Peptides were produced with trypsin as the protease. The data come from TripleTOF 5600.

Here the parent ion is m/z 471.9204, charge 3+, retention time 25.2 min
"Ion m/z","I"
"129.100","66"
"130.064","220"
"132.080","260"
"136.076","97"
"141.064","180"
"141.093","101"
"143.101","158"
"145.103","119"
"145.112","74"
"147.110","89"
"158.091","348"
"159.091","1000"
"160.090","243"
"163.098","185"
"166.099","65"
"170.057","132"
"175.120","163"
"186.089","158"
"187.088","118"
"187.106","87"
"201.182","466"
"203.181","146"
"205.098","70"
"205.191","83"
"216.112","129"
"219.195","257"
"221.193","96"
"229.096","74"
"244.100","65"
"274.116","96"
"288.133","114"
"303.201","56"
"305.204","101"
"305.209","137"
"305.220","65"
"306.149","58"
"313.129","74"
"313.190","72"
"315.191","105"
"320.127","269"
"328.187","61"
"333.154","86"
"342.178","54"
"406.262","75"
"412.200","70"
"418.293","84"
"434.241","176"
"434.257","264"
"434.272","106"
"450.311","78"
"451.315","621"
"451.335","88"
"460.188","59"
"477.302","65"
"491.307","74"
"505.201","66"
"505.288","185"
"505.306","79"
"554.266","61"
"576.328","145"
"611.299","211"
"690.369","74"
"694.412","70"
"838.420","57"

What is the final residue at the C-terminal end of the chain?
Arginine (R)

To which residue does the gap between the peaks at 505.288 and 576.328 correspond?
The distance between the peaks is 71.040, which fits the residue mass of alanine (A), 71.037.

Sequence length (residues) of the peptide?
It contains 10 residues.

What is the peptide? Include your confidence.
[iTRAQ8plex]-EAANIGTFMR, probability 0.99

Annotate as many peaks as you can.
158.091 = y1-NH3, 175.120 = y1, 305.209 = tag ion, 306.149 = y5++, 406.262 = a1, 434.257 = b1, 477.302 = a2, 505.288 = b2, 554.266 = y4, 576.328 = b3, 611.299 = y5, 690.369 = b4, 838.420 = y7

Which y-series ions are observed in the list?
y1, y4, y5 and y7.

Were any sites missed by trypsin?
No missed sites.

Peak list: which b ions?
b1, b2, b3 and b4.

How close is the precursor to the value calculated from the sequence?
Theory gives m/z 471.9202; the error is then +0.3 ppm.